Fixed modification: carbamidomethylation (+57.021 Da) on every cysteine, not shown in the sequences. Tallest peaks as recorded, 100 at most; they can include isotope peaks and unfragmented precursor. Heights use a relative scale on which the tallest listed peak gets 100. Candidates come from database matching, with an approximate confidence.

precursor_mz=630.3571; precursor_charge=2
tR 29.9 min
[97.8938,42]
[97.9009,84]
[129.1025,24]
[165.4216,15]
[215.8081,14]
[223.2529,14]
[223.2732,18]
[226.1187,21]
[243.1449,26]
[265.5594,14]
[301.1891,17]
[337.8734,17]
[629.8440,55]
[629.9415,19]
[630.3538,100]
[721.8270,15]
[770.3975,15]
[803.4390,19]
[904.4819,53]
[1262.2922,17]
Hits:
1. NKITITNDKGR	90%
Mods: none
Elemental formula: C52H94N18O18
Calculated mass: 1258.6993 Da
Precursor error: +0.2 ppm
Share of listed intensity explained: 36%
Precursor neutral mass: 1258.700 Da
Peak assignments:
803.4390	y_7
904.4819	y_8
243.1449	b_2
226.1187	b_2-NH3
630.3538	prec²⁺

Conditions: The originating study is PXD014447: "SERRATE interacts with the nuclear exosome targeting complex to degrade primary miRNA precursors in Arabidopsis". Organism of origin: Arabidopsis thaliana. Protein digestion was performed with trypsin. Instrument for these spectra: Q Exactive.